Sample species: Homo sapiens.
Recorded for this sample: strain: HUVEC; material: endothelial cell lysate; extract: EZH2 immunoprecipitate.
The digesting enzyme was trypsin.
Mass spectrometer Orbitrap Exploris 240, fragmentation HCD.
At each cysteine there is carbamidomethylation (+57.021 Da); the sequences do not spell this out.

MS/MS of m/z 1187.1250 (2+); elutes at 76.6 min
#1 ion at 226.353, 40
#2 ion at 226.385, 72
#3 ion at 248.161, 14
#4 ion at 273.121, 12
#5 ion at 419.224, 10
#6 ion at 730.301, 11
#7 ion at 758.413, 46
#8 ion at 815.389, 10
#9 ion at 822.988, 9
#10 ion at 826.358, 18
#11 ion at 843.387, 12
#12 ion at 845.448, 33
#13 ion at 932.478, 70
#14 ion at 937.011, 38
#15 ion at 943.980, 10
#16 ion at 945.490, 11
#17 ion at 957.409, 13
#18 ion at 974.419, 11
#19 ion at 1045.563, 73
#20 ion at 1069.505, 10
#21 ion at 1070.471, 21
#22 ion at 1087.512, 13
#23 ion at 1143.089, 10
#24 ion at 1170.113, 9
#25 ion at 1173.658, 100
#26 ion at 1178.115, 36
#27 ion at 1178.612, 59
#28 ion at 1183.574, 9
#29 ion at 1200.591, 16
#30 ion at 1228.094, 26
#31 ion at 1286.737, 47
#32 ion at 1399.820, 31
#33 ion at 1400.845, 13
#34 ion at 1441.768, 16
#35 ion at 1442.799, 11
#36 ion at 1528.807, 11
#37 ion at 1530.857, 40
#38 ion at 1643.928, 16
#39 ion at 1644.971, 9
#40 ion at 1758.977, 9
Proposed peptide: GNTLDNDIMLIKLSSPATLNSR
Est. probability: 0.99
Modifications: none; Elemental formula: C100H173N29O35S; Monoisotopic mass: 2372.2370 Da; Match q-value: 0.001; Protein match: Trypsin (P00761)
Peaks accounted for: 273.12 = b3; 730.30 = b7; 758.41 = y7; 815.39 = a8; 826.36 = b8-NH3; 843.39 = b8; 845.45 = y8; 932.48 = y9; 937.01 = y17++; 957.41 = b9-NH3; 974.42 = b9; 1045.56 = y10; 1069.51 = b10-H2O; 1070.47 = b10-NH3; 1087.51 = b10; 1173.66 = y11; 1178.12 = precursor-H2O++; 1178.61 = precursor-NH3++; 1183.57 = b11-NH3; 1200.59 = b11; 1286.74 = y12; 1399.82 = y13; 1441.77 = b13; 1528.81 = b14; 1530.86 = y14; 1643.93 = y15; 1758.98 = y16